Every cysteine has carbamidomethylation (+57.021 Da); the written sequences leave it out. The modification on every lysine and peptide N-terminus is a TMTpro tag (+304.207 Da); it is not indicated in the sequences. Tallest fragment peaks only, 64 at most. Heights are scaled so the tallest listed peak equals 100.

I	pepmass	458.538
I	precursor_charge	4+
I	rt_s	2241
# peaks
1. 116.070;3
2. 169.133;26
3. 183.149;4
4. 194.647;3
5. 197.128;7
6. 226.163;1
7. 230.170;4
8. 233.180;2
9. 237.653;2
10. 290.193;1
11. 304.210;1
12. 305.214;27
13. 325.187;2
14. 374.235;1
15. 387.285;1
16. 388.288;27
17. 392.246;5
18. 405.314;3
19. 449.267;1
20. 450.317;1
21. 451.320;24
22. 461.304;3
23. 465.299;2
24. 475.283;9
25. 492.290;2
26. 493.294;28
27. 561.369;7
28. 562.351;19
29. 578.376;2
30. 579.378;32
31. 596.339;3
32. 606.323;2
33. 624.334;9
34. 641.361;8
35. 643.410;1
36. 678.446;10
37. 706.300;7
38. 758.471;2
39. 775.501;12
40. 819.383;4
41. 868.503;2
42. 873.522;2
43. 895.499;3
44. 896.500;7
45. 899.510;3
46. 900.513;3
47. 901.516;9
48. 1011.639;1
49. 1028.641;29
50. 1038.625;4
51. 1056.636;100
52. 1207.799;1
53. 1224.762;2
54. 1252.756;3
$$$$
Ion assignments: 169.133 -> int(PV-CO), 197.128 -> int(PV), 226.163 -> y1 2+, 290.193 -> y2 2+, 305.214 -> tag ion, 325.187 -> int(PVQ), 392.246 -> b1, 451.320 -> y1, 465.299 -> a2, 475.283 -> b2-H2O, 493.294 -> b2, 561.369 -> y2-H2O, 562.351 -> y2-NH3, 579.378 -> y2, 596.339 -> a3, 606.323 -> b3-H2O, 624.334 -> b3, 678.446 -> y3, 758.471 -> y4-NH3, 775.501 -> y4, 1028.641 -> a4, 1038.625 -> b4-H2O, 1056.636 -> b4, 1207.799 -> y5, 1224.762 -> a6, 1252.756 -> b6
Sequence: STMKPVQK (secure)
Matched intensity: 77% | Bond coverage: 7 of 7 | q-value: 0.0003 | Residues the ladder does not order: none

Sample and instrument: This one is from Rattus norvegicus. Conditions of this sample: material: hippocampus; time: young adult (8 weeks old at start); tmt mix: ethanol gavage and water gavage rats; fraction: 18. The protease here was trypsin. Acquisition instrument: Q Exactive HF.